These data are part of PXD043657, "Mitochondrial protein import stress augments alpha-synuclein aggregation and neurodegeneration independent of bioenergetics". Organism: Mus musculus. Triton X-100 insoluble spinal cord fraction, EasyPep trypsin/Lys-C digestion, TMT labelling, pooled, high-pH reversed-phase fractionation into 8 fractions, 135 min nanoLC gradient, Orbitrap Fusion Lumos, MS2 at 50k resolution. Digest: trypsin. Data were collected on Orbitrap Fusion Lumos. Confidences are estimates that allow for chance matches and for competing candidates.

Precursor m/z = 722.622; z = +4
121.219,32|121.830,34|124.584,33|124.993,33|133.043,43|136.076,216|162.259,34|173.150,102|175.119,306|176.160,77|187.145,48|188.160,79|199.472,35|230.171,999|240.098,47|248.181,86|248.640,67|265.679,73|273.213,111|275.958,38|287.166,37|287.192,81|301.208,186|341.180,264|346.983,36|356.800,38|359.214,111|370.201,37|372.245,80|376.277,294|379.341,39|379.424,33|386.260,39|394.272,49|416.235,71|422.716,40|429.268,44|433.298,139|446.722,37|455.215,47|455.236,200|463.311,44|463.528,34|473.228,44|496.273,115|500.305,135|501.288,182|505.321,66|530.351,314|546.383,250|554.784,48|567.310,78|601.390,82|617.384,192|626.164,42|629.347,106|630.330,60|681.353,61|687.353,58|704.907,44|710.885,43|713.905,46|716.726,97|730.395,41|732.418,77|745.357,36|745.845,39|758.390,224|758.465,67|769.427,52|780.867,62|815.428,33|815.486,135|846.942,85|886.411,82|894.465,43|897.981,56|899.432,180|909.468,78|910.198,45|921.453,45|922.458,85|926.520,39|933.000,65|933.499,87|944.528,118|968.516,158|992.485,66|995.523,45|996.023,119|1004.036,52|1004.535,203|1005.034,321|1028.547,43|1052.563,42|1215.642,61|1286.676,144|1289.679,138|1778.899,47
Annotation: nothing assigned
Peptide: unknown
Precursor neutral mass: 2886.459 Da